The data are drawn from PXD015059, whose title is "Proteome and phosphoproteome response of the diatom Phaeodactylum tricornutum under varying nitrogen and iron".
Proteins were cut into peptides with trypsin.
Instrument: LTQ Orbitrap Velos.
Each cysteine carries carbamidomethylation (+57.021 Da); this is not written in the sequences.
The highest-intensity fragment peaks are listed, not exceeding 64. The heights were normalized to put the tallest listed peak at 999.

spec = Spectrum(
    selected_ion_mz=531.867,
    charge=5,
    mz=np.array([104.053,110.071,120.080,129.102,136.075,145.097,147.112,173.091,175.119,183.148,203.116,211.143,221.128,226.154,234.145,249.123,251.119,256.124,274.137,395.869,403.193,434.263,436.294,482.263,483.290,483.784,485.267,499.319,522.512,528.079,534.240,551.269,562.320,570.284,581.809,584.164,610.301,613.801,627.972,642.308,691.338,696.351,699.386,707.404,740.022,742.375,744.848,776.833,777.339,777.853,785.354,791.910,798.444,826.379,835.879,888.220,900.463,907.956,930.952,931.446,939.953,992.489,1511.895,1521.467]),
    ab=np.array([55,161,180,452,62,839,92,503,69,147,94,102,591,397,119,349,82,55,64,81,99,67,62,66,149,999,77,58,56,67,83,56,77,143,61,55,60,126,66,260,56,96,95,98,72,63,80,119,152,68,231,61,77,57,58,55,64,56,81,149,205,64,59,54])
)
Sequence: TATFMPKPIVGDNGSGM(ox)HVHQSLSK - confident, 98%
Matched intensity: 67%
Bond coverage: 13 of 24
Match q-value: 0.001
Order taken from the database: T1-A2, F4-K7, P8-V10, G11-N13, G16-H18, S22-L23
What each peak is: immonium M at 104.053, immonium H at 110.071, immonium F at 120.080, y1-H2O at 129.102, a2 at 145.097, y1 at 147.112, b2 at 173.091, internal-PI-CO at 183.148, internal-PI at 211.143, internal-TF-CO at 221.128, internal-PK at 226.154, y2 at 234.145, internal-TF at 249.123, b3 at 274.137, b4-H2O at 403.193, y4 at 434.263, internal-PIVGD at 482.263, b9-H2O^2 at 485.267, b5-H2O at 534.240, y5 at 562.320, y10^2 at 570.284, y11^2 at 613.801, y12^2 at 642.308, y6 at 699.386, y15-NH3^2 at 776.833, y15-NH3^2+i at 777.339, y15^2 at 785.354, y7 at 798.444, y16-NH3^2 at 826.379, y18-CH4SO^2 at 907.956, y18-H2O^2 at 930.952, y18-NH3^2 at 931.446, y18^2 at 939.953